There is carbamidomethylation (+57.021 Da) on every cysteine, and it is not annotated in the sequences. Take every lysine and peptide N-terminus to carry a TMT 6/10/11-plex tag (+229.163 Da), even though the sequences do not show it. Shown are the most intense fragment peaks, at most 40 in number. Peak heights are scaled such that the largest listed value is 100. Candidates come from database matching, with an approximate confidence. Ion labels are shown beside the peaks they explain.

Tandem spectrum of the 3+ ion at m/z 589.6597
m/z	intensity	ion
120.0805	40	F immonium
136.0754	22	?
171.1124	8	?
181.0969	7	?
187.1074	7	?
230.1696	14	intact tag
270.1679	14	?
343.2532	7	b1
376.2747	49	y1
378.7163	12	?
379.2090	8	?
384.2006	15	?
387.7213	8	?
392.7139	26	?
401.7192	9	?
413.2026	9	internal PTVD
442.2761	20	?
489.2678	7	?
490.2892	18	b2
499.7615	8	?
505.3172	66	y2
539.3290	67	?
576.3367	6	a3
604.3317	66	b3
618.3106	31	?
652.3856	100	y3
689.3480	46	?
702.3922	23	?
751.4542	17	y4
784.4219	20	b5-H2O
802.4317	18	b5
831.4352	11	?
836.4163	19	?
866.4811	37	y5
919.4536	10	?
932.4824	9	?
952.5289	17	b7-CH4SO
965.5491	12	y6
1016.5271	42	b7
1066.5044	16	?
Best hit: IM[+15.9949]NPTVDVFEK (prob. 0.99)
Mods: oxidation on M2
Calculated mass: 1765.9690 Da
Matched intensity: 57%
Backbone bonds with an ion: 9 of 10
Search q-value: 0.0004
Precursor neutral mass: 1765.957 Da

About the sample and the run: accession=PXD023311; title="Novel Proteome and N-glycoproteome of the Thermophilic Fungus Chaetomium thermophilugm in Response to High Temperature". In terms of species, the sample is from Thermochaetoides thermophila. Conditions of this sample: strain: CGMCC 3.17990; material: mycelium; medium: CCM medium; time: 3 days growth; temperature: 30, 50 and 55 °C mixed in one TMT set; fraction: 2. Proteins were proteolysed with trypsin. Tandem mass spectra were obtained on Q Exactive Plus by means of HCD fragmentation.